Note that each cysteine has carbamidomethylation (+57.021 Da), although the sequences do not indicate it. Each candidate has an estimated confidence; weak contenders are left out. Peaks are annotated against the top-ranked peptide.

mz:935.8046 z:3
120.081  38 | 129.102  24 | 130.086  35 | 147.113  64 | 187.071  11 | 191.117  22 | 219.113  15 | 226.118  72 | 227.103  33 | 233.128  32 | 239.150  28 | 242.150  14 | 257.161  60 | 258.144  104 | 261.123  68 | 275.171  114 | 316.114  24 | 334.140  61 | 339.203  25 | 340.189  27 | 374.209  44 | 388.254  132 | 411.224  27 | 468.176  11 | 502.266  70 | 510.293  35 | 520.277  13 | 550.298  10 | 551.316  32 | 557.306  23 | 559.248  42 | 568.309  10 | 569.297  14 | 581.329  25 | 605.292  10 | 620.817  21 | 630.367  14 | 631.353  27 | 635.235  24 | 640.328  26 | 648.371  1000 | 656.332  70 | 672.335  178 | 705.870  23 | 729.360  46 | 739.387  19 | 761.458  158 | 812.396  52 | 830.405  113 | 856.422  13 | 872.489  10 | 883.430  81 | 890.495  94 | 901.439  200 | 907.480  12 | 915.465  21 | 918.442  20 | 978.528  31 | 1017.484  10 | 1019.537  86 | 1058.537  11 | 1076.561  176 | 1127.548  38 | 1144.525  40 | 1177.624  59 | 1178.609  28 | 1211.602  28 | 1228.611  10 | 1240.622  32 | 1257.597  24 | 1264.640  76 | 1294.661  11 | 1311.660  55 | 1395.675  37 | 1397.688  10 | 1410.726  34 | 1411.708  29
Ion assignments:
147.113	y(1)
275.171	y(2)
388.254	y(3)
551.316	y(4)
648.371	y(5)
761.458	y(6)
890.495	y(7)
1019.537	y(8)
1076.561	y(9)
1264.640	y(11)
1395.675	y(12)
219.113	b(2)
334.140	b(3)
559.248	b(5)
672.335	b(6)
729.360	b(7)
830.405	b(8)
901.439	b(9)
1240.622	b(12)
1311.660	b(13)
1410.726	b(14)
129.102	y(1)-H2O
130.086	y(1)-NH3
257.161	y(2)-H2O
258.144	y(2)-NH3
872.489	y(7)-H2O
812.396	b(8)-H2O
883.430	b(9)-H2O
191.117	a(2)
187.071	internal-GE
226.118	internal-PQ
227.103	internal-PE
233.128	internal-PY-CO
242.150	internal-QL
261.123	internal-PY
316.114	internal-GEE
339.203	internal-PQL
340.189	internal-PEI
374.209	internal-IPY
411.224	internal-APEI
502.266	internal-PYLQ
510.293	internal-PEIAV
568.309	internal-PQLGTA
120.081	Imm-F
Rank 1: AFDPQLGTAPEIAVMSTGEEIPYLQK 99%
Mods: none; Chemical formula: C126H197N29O41S; Theoretical neutral mass: 2804.3942 Da; Bond coverage: 20 of 25; Organism: Homo sapiens

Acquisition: The material is from Homo sapiens. Fragment ions were generated by HCD.